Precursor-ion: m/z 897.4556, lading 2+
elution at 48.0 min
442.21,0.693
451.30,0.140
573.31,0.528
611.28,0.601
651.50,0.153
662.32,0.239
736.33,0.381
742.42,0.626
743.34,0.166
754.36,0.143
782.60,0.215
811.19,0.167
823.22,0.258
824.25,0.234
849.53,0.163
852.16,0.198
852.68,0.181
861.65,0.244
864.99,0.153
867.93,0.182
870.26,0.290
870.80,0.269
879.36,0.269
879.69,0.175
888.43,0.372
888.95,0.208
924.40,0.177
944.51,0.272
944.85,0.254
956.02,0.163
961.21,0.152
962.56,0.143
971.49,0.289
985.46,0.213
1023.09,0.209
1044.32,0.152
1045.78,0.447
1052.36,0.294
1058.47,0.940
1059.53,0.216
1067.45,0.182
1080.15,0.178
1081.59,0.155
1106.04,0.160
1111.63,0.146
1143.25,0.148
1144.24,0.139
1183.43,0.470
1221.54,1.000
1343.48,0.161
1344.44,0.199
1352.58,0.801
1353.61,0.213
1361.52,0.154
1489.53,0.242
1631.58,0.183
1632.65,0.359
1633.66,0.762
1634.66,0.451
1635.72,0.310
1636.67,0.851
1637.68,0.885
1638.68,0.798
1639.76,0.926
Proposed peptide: (+304.21)-HMYSTQMC(+57.02)K(+304.21) 99%
PTMs: a TMTpro tag on the N-terminus, carbamidomethylation on C8 and a TMTpro tag on K9; Theoretical neutral mass: 1792.8920 Da; Mass error: +2.6 ppm; Share of listed intensity explained: 41%; Bonds covered: 8 of 8; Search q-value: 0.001; Protein's organism: Macaca mulatta
Annotation:
| m/z | ion |
|---|---|
| 1221.54 | y7 |
| 1058.47 | y6 |
| 1352.58 | y8 |
| 442.21 | b1 |
| 742.42 | y3 |
| 611.28 | y2 |
| 573.31 | b2 |
| 1183.43 | b7 |
| 736.33 | b3 |
| 888.43 | p-18^2 |
| 1052.36 | b6 |
| 870.26 | y4 |
| 971.49 | y5 |
| 823.22 | b4 |
| 1059.53 | y6 iso1 |
| 1353.61 | y8 iso1 |
| 924.40 | b5 |
| 743.34 | y3 iso1 |
| 1343.48 | b8 |
| 451.30 | y1 |

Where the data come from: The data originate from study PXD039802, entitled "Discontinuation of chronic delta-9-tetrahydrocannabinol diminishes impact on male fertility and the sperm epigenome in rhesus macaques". The sample was sourced from Macaca mulatta. Conditions of this sample: run type: fraction series; material: seminal fluid; mixed conditions: pre-THC, moderate THC, heavy THC and post-discontinuation samples plus pooled reference. The proteins were cleaved with trypsin. The mass spectrometer used for acquisition was Orbitrap Fusion. Low-resolution MS/MS; allow 0.5 m/z on fragment masses.